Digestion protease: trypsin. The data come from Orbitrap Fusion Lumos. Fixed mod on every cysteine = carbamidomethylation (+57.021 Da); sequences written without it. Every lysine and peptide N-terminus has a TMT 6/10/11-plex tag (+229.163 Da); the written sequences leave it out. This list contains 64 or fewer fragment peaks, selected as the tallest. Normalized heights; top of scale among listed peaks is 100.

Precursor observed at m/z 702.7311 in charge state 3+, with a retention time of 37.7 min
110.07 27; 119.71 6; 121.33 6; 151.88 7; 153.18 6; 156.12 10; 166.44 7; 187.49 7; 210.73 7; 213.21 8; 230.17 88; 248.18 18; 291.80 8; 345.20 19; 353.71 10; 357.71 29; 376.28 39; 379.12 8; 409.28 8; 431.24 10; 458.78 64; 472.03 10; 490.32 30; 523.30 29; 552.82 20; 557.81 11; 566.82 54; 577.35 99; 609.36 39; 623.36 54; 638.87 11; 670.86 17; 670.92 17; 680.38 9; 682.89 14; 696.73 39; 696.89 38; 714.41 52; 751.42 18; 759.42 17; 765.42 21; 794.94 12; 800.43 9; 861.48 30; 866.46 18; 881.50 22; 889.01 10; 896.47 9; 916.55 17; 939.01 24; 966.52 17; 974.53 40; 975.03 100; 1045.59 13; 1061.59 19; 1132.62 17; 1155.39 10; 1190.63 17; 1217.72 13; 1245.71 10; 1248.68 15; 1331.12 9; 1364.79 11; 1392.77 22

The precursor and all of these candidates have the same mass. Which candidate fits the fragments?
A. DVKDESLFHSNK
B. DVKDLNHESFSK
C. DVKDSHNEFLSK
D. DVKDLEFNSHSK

Candidate A, DVKDESLFHSNK. The number of matched b and y ions is 22 for A, 6 for B, 6 for C and 6 for D.

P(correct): 0.99
Peaks accounted for: 110.07 is imm H, 230.17 is whole tag, 345.20 is b1, 357.71 is y4(2+), 376.28 is y1, 431.24 is y5(2+), 458.78 is b4(2+), 490.32 is y2, 523.30 is b5(2+), 557.81 is b6-18(2+), 566.82 is b6(2+), 577.35 is y3, 623.36 is b7(2+), 696.73 is prec-18(3+), 696.89 is b8(2+), 714.41 is y4, 765.42 is b9(2+), 800.43 is b10-17(2+), 861.48 is y5, 881.50 is y11(2+), 916.55 is b4, 1045.59 is b5, 1061.59 is y7, 1132.62 is b6, 1190.63 is y8, 1245.71 is b7, 1392.77 is b8